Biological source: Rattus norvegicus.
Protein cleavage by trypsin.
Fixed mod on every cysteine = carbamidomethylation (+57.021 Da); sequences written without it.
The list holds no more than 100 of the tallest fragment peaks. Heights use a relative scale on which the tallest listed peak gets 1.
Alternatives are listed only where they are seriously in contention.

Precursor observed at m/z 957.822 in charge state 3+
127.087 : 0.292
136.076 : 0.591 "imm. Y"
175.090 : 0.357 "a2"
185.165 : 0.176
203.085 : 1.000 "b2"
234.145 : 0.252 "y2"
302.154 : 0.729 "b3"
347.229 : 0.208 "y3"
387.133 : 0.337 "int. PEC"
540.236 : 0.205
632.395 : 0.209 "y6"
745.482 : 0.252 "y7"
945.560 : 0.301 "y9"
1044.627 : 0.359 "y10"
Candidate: AMVISPECLSYYGNEIVAEITALLSK
Estimated probability: 90%
Modifications: only the fixed ones
Monoisotopic mass: 2870.4446 Da
Matched intensity: 87%
Bond coverage: 8 of 25
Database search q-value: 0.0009
Taxon: Rattus norvegicus
Precursor neutral mass: 2870.444 Da
Order not fixed by the main ion series: A1-M2, I4-I16, A18-E19, T21-L23, S25-K26